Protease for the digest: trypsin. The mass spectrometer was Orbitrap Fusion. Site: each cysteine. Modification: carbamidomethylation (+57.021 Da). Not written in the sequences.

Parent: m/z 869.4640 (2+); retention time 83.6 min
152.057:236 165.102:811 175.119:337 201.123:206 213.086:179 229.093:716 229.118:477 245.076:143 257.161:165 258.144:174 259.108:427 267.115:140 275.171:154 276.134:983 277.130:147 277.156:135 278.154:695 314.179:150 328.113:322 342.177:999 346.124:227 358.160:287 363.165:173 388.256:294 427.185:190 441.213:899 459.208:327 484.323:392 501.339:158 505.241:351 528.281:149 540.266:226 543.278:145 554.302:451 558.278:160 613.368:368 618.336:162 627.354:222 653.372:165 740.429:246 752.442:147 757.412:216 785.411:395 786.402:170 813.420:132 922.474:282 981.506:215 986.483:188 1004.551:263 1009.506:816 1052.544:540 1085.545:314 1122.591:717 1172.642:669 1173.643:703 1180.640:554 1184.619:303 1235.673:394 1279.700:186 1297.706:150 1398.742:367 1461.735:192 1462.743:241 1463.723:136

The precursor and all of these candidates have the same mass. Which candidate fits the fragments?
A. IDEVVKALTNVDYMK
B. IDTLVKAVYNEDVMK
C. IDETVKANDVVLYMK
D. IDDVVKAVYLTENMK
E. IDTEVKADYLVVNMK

Which one? C, IDETVKANDVVLYMK. Matched b and y ions by option: 5 for A, 2 for B, 19 for C, 2 for D and 9 for E.

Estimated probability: 90%
Fragment assignments: 201.123 (a2), 229.118 (b2), 278.154 (y2), 328.113 (int(DET-18)), 346.124 (int(DET)), 358.160 (b3), 441.213 (y3), 459.208 (b4), 540.266 (b5-18), 543.278 (b10^2), 554.302 (y4), 558.278 (b5), 653.372 (y5), 752.442 (y6), 757.412 (b7), 981.506 (y8), 986.483 (b9), 1052.544 (y9), 1085.545 (b10), 1180.640 (y10), 1184.619 (b11), 1279.700 (y11), 1297.706 (b12)
Likely co-fragmented peptide: FQSSDPAGNANFILQK, 2+, precursor 868.94. Ions: 275.171 (y2), 276.134 (b2), 363.165 (b3), 388.256 (y3), 501.339 (y4), 1004.551 (y9), 1172.642 (y11), 1461.735 (y14)